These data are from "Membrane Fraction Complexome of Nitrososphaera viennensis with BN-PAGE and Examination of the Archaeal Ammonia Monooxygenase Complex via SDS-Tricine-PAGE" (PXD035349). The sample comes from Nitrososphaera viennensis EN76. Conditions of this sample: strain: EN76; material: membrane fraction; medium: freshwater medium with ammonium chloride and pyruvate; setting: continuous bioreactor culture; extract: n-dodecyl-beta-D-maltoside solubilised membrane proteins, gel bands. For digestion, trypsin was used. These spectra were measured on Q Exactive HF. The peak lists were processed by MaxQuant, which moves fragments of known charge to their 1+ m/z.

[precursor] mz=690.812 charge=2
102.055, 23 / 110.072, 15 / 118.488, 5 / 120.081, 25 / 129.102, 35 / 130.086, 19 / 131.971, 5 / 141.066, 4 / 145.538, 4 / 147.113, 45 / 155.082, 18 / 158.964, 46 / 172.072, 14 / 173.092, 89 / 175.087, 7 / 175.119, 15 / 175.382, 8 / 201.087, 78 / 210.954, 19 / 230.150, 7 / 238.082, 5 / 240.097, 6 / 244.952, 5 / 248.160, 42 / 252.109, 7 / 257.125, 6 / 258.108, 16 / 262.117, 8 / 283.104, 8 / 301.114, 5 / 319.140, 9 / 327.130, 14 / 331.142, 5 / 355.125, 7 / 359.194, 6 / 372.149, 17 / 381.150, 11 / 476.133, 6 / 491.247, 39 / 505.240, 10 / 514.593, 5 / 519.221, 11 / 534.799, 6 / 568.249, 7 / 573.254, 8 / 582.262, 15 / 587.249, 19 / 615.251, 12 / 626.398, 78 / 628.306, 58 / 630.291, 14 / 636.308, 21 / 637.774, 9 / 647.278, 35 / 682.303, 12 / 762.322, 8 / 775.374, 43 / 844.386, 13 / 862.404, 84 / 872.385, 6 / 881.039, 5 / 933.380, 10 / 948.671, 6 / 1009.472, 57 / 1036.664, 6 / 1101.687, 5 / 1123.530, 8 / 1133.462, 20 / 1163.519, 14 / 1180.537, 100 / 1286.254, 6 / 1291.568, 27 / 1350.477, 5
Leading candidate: AEGNFSFHNETK
Estimated confidence: confident
Modified residues: none
Intensity explained: 69%
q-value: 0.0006
Protein match: Uncharacterized protein (NVIE_000620, A0A060HFU0)
Protein positions: 35-46
Residues whose order the peaks leave open: A1-E2, N9-E10
Annotation: 1180.537 [y10] | 173.092 [a2] | 862.404 [y7] | 201.087 [b2] | 628.306 [y5] | 1009.472 [y8] | 147.113 [y1] | 775.374 [y6] | 248.160 [y2] | 491.247 [y4] | 129.102 [y1-H2O] | 1291.568 [y11-H2O] | 120.081 [imm F] | 102.055 [imm E] | 1133.462 [b10] | 130.086 [y1-NH3] | 372.149 [b4] | 258.108 [b3] | 582.262 [y10-NH3^2] | 110.072 [imm H] | 172.072 [internal GN] | 1163.519 [y10-NH3] | 844.386 [y7-H2O] | 682.303 [prec-NH3^2] | 381.150 [internal HNE] | 519.221 [b5] | 505.240 [y8^2] | 319.140 [internal GNF] | 283.104 [internal EGN-H2O] | 262.117 [internal NF] | 252.109 [internal HN] | 355.125 [b4-NH3] | 230.150 [y2-H2O] | 359.194 [y3-H2O] | 240.097 [b3-H2O] | 301.114 [internal EGN]